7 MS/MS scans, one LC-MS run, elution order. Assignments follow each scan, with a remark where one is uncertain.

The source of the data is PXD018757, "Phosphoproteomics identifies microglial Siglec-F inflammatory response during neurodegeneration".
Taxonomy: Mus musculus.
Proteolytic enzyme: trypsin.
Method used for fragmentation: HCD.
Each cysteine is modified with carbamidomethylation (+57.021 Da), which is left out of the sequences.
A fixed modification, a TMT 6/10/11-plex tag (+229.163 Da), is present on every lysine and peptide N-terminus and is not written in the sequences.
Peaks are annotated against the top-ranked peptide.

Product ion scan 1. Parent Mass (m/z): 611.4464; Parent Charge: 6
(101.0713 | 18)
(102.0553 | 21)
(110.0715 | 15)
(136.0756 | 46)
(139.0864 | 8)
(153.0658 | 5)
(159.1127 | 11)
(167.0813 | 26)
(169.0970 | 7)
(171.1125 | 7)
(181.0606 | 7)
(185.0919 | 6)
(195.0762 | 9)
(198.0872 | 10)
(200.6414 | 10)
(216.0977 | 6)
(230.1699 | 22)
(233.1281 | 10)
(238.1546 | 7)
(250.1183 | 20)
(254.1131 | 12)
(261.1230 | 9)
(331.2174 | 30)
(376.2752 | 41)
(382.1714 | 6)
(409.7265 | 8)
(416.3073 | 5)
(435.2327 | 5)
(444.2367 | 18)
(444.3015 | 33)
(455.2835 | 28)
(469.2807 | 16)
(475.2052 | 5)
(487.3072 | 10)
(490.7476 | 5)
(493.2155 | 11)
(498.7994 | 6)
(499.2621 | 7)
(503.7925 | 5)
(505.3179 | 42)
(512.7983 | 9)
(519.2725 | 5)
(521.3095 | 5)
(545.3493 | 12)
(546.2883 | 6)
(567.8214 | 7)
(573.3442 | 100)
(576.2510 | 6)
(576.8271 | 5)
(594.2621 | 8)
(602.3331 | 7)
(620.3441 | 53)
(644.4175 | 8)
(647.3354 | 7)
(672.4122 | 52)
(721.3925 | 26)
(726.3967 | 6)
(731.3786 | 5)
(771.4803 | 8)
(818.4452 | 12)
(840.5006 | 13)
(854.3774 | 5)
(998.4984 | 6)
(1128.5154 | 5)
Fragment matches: 376.28 [y1 +K], 505.32 [y2 +E], 620.34 [y3 +D], 721.39 [y4 +T], 818.45 [y5 +P], 409.73 [y5 2+], 331.22 [b1 +T], 444.30 [b2 +L], 573.34 [b3 +E], 672.41 [b4 +V], 771.48 [b5 +V], 487.31 [y2-H2O], 602.33 [y3-H2O], 444.24 [y6-H3PO4 2+], 840.50 [b6-H3PO4], 416.31 [a2], 545.35 [a3], 644.42 [a4], 167.08 [internal PS-H2O], 185.09 [internal PS], 198.09 [internal SQ-H2O], 216.10 [internal SQ], 233.13 [internal PY-CO], 261.12 [internal PY], 101.07 [immonium Q], 102.06 [immonium E], 110.07 [immonium H], 136.08 [immonium Y], 230.17 [tag ion]
Putative IDs:
1) TLEVVS(ph)PSQS(ph)VTGSAGHTPYYQS(ph)PTDEK (prob. 75%)
2) TLEVVS(ph)PSQS(ph)VTGSAGHT(ph)PYYQSPTDEK (prob. 5%)

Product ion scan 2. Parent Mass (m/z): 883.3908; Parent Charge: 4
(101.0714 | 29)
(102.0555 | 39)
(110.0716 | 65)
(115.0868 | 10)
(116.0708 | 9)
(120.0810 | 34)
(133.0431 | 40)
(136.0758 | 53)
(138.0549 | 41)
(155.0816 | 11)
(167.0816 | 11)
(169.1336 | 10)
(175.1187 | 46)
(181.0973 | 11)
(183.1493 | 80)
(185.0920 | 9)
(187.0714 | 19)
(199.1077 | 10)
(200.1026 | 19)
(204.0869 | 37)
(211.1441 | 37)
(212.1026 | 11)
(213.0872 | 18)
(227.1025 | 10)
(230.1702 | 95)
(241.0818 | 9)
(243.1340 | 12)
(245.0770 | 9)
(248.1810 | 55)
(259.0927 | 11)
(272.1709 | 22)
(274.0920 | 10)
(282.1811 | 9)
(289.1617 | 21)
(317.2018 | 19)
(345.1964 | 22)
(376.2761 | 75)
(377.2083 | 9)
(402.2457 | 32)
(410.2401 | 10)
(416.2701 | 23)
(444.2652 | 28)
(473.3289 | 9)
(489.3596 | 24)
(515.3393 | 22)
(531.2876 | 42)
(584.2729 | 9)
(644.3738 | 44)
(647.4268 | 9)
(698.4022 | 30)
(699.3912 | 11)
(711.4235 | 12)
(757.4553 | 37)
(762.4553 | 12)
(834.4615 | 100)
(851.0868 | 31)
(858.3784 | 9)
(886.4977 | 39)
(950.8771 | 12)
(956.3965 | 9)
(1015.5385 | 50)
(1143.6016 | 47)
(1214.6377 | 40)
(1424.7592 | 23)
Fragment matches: 175.12 [y1 +R], 289.16 [y2 +N], 402.25 [y3 +I], 531.29 [y4 +E], 644.37 [y5 +L], 757.46 [y6 +I], 886.50 [y7 +E], 1015.54 [y8 +E], 1143.60 [y9 +Q], 1214.64 [y10 +A], 317.20 [b1 +S], 416.27 [b2 +V], 515.34 [b3 +V], 584.27 [b8 2+], 698.40 [b5-H3PO4], 282.18 [internal PLA], 410.24 [internal PLAQ], 101.07 [immonium Q], 102.06 [immonium E], 110.07 [immonium H], 133.04 [immonium C(cam)], 230.17 [tag ion]
Putative IDs:
1) SVVNS(ph)PHHS(ph)TQS(ph)DTCPLAQEEILEINR (prob. 30%)
2) SVVNS(ph)PHHS(ph)T(ph)QSDTCPLAQEEILEINR (prob. 20%)
3) SVVNS(ph)PHHS(ph)TQSDT(ph)CPLAQEEILEINR (prob. 15%)
4) SVVNS(ph)PHHST(ph)QS(ph)DTCPLAQEEILEINR (prob. 15%)

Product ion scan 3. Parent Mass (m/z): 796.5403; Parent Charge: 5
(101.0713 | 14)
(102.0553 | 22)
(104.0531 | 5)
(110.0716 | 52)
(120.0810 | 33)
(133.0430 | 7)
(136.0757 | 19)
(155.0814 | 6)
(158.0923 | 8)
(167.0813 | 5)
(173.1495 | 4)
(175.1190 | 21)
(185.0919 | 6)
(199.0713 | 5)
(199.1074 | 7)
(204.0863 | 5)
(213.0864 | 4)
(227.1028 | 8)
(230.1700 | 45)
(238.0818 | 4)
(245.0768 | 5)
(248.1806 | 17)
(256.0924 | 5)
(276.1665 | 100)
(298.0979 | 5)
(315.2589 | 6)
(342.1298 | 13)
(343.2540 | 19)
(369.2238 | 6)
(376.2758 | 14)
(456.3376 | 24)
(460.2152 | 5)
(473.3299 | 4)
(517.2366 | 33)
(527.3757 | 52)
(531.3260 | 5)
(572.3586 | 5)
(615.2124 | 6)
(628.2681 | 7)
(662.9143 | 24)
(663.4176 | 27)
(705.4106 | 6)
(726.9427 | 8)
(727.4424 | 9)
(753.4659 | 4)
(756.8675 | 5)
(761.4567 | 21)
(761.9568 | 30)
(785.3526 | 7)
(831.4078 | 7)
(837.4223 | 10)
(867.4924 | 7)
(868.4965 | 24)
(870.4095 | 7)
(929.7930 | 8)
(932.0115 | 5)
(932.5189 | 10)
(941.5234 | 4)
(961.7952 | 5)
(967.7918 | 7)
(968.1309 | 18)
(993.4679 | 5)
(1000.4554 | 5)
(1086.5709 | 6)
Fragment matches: 175.12 [y1 +R], 276.17 [y2 +T], 615.21 [y5 +GS(ph)D], 343.25 [b1 +L], 456.34 [b2 +L], 527.38 [b3 +A], 753.47 [b5 +PE], 868.50 [b6 +D], 662.91 [b8 2+ +VK], 726.94 [b9 2+ +Q], 831.41 [b17 3+], 158.09 [y1-NH3], 460.22 [y4-H3PO4], 517.24 [y5-H3PO4], 761.46 [b10-H3PO4 2+], 867.49 [b12-H3PO4 2+], 932.01 [b13-H3PO4 2+], 315.26 [a1], 185.09 [internal PD-CO], 199.11 [internal PE-CO], 213.09 [internal PD], 227.10 [internal PE], 245.08 [internal ED], 298.10 [internal CH], 342.13 [internal PED], 572.36 [internal DVK], 101.07 [immonium Q], 102.06 [immonium E], 110.07 [immonium H], 120.08 [immonium F], 133.04 [immonium C(cam)], 230.17 [tag ion], 663.42 [b8 2+ 13C], 727.44 [b9 2+ 13C], 761.96 [b10-H3PO4 2+ 13C], 932.52 [b13-H3PO4 2+ 13C]
Putative IDs:
1) LLAPEDVKQS(ph)PDEFCHSDFEDAS(ph)QGS(ph)DTR (prob. 60%)
2) LLAPEDVKQS(ph)PDEFCHS(ph)DFEDASQGS(ph)DTR (prob. 35%)

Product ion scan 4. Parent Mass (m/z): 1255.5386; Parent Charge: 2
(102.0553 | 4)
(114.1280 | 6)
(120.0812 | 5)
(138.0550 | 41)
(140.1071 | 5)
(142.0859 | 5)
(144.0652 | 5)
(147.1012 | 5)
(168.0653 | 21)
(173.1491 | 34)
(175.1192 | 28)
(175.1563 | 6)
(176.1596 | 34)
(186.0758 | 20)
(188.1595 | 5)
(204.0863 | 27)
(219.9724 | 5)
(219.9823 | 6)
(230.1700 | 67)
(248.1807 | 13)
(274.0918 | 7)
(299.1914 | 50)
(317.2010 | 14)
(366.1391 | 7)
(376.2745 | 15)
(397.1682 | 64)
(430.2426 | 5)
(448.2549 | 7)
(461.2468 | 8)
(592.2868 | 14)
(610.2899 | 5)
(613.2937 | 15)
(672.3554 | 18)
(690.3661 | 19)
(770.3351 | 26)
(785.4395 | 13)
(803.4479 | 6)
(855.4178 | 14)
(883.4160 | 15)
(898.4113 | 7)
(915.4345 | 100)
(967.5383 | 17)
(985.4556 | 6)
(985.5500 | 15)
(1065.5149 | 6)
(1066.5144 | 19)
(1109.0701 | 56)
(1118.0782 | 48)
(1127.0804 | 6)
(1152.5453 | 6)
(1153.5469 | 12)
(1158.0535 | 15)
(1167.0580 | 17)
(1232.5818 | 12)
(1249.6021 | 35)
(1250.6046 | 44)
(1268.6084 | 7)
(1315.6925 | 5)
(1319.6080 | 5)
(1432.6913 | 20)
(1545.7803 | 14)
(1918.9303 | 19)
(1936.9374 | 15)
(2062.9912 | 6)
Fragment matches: 175.12 [y1 +R], 461.25 [y4 +TGQ], 592.29 [y5 +M], 915.43 [y8 +PPE], 397.17 [b1 +S(ph)], 770.34 [b4 +PFE], 883.42 [b5 +I], 898.41 [y8-NH3], 1152.55 [y11-H3PO4], 1249.60 [y12-H3PO4], 672.36 [b4-H3PO4], 785.44 [b5-H3PO4], 1065.51 [b7-H3PO4], 613.29 [a3], 855.42 [a5], 102.06 [immonium E], 120.08 [immonium F], 230.17 [tag ion], 1250.60 [y12-H3PO4 13C]
Putative IDs:
1) S(ph)PFEIIS(ph)PPAS(ph)PPEMTGQR (prob. 98%)
Elemental formula: C98[13C]4H164N24[15N]O40P3S | Intensity explained: 41% | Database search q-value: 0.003 | Order taken from the database: P2-E4, I6-S11, P12-E14, T16-Q18

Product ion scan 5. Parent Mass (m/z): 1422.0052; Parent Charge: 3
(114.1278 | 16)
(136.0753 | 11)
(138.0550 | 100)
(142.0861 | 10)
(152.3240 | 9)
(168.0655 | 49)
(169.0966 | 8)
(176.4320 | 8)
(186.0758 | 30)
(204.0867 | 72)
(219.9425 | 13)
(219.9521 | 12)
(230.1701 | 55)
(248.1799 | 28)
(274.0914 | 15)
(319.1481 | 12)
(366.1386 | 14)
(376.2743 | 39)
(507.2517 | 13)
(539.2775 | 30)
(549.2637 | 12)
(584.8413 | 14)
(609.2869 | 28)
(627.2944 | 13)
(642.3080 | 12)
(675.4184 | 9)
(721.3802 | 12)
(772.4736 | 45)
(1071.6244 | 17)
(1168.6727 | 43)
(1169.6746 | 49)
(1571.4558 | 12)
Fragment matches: 376.27 [y1 +K], 675.42 [y4 +AVE], 772.47 [y5 +P], 1071.62 [y8 +PTT], 1168.67 [y9 +P], 584.84 [y9 2+], 539.28 [b3 +GHD], 721.38 [b5-H3PO4], 136.08 [immonium Y], 230.17 [tag ion], 1169.67 [y9 13C]
Putative IDs:
1) GHDLS(ph)PLASDILTNTS(ph)GSMDEGDDYLPPTTPAVEK selected as M+2 (prob. 10%)
2) GHDLS(ph)PLASDILTNTSGS(ph)MDEGDDYLPPTTPAVEK selected as M+2 (prob. 10%)
3) GHDLS(ph)PLAS(ph)DILTNTSGSMDEGDDYLPPTTPAVEK selected as M+2 (prob. 10%)
4) GHDLS(ph)PLASDILTNT(ph)SGSMDEGDDYLPPTTPAVEK selected as M+2 (prob. 5%)

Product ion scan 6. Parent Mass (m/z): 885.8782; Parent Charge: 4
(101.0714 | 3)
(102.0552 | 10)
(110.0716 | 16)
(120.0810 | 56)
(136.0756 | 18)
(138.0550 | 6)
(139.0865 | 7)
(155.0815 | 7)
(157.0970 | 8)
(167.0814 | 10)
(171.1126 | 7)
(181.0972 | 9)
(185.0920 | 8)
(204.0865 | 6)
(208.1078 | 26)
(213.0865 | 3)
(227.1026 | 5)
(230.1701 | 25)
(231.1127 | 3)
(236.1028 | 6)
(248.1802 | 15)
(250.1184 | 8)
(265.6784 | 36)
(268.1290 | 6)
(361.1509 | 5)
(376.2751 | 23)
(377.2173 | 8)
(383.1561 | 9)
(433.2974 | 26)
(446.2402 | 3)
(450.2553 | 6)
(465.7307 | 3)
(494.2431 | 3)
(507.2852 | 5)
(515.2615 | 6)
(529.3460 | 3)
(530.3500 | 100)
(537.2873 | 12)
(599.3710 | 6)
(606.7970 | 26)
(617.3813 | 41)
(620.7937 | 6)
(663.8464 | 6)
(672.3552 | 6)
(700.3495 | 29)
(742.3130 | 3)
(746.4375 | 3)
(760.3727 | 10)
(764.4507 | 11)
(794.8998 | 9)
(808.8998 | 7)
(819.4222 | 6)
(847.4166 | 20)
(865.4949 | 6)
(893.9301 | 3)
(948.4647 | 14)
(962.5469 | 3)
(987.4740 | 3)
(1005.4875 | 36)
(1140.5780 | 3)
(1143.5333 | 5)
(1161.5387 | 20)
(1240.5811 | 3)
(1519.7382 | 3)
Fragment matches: 376.28 [y1 +K], 433.30 [y2 +G], 530.35 [y3 +P], 265.68 [y3 2+], 617.38 [y4 +S], 764.45 [y5 +F], 865.49 [y6 +T], 962.55 [y7 +P], 450.26 [b2 +GY], 537.29 [b3 +S], 700.35 [b4 +Y], 847.42 [b5 +F], 948.46 [b6 +T], 1005.49 [b7 +G], 599.37 [y4-H2O], 746.44 [y5-H2O], 1240.58 [y9-H2O], 620.79 [y9-H2O 2+], 987.47 [b7-H2O], 1161.54 [b9-H3PO4], 672.36 [a4], 819.42 [a5], 155.08 [internal PG], 157.10 [internal PS-CO], 167.08 [internal PS-H2O], 185.09 [internal PS], 102.06 [immonium E], 120.08 [immonium F], 136.08 [immonium Y], 230.17 [tag ion]
Putative IDs:
1) GYSYFTGSS(ph)PPLS(ph)PS(ph)TPSES(ph)PTFSPGK (prob. 65%)
2) GYSYFTGSS(ph)PPLS(ph)PS(ph)T(ph)PSESPTFSPGK (prob. 15%)
3) GYSYFTGS(ph)SPPLS(ph)PS(ph)TPSES(ph)PTFSPGK (prob. 10%)

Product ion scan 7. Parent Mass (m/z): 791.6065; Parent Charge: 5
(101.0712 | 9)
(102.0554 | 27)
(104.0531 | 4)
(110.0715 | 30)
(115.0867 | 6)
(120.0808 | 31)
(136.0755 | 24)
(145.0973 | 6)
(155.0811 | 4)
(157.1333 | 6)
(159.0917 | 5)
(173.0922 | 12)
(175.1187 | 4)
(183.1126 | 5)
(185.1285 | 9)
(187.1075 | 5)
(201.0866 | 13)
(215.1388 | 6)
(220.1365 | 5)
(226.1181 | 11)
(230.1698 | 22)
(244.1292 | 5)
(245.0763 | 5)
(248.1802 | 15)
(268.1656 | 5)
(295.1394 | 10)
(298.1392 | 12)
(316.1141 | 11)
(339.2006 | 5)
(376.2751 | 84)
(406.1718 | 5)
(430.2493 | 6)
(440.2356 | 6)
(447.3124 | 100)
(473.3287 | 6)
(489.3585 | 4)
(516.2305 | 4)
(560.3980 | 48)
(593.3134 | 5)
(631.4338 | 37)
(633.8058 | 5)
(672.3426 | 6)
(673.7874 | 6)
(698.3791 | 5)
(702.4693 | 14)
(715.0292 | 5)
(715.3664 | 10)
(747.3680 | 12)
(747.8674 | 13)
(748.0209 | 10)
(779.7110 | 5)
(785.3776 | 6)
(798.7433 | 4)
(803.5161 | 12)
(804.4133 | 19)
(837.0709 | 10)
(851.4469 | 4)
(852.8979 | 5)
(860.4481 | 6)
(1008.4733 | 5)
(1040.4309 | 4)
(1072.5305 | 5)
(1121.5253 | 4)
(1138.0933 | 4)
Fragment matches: 376.28 [y1 +K], 447.31 [y2 +A], 560.40 [y3 +L], 631.43 [y4 +A], 702.47 [y5 +A], 803.52 [y6 +T], 440.24 [b5 2+], 852.90 [b13 2+], 633.81 [b10-H3PO4 2+], 673.79 [b10-H2O 2+], 747.37 [b12-H3PO4 2+], 860.45 [b14-H3PO4 2+], 1008.47 [b16-H3PO4 2+], 145.10 [internal AT-CO], 155.08 [internal AT-H2O], 157.13 [internal LA-CO], 173.09 [internal AT], 185.13 [internal LA], 201.09 [internal AE], 215.14 [internal TL], 226.12 [internal PQ], 244.13 [internal TAA], 245.08 [internal ED], 316.11 [internal AED], 339.20 [internal PQL], 101.07 [immonium Q], 102.06 [immonium E], 230.17 [tag ion], 747.87 [b12-H3PO4 2+ 13C]
Putative IDs:
1) RLS(ph)NVS(ph)SSGSINLLES(ph)PQLATLAEDVTAALAK (prob. 15%)
2) RLS(ph)NVSS(ph)SGSINLLES(ph)PQLATLAEDVTAALAK (prob. 15%)
3) RLS(ph)NVSSS(ph)GSINLLES(ph)PQLATLAEDVTAALAK (prob. 15%)
4) RLS(ph)NVSSSGS(ph)INLLES(ph)PQLATLAEDVTAALAK (prob. 15%)